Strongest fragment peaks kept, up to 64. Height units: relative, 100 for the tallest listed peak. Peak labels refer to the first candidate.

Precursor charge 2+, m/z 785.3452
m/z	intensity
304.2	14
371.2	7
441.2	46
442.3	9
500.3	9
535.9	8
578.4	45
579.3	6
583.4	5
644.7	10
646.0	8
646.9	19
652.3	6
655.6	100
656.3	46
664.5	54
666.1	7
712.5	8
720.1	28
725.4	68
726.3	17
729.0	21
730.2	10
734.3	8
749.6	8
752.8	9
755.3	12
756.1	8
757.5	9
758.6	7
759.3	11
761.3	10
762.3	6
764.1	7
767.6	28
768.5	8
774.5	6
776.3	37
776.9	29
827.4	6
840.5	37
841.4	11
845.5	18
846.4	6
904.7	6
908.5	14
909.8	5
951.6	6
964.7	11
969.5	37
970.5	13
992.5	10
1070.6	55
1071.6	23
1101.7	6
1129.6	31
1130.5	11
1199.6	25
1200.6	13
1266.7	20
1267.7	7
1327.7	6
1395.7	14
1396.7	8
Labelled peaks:
y2	304.2
y3	441.2
y4	578.4
y5	725.4
y6	840.5
y7	969.5
y8	1070.6
y8++	535.9
y9	1199.6
y10	1327.7
y10++	664.5
y11++	729.0
b3	371.2
b4	500.3
b7	845.5
b8	992.5
b9	1129.6
b10	1266.7
b11	1395.7
y7-H2O	951.6
y10-H2O++	655.6
y11-H2O++	720.1
b5-H2O	583.4
b6-H2O	712.5
b7-H2O	827.4
a9	1101.7
precursor-H2O++	776.3
y3 13C	442.3
y4 13C	579.3
y5 13C	726.3
y6 13C	841.4
b7 13C	846.4
y7 13C	970.5
y8 13C	1071.6
b9 13C	1130.5
y9 13C	1200.6
b10 13C	1267.7
b11 13C	1396.7
Call: LEQETEDFHHER
Reliability: near certain
Formula: C66H96N20O25
Monoisotopic mass: 1568.6855 Da
Precursor mass error: -6.2 ppm
Protein match: Uncharacterized protein (CHLRE_02g108450v5, A8I3Q0)
Taxon: Chlamydomonas reinhardtii
Measured neutral mass: 1568.676 Da
Order not shown by the fragments: none

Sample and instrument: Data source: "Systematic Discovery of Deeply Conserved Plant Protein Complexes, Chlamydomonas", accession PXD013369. Sample species: Chlamydomonas reinhardtii. Co-fractionation mass spectrometry (CF-MS) of Chlamydomonas reinhardtii native protein extracts, used to find conserved plant protein complexes. Whole-organism extract of strain UTEX 90 was separated by size exclusion and by ion exchange chromatography. An attempted nuclear extract of the cell-wall-less strain UTEX 2337 was separated by size exclusion. Each fraction was analysed by LC-MS/MS. Digestion protease: trypsin. Expect fragment mass errors of up to 0.5 m/z.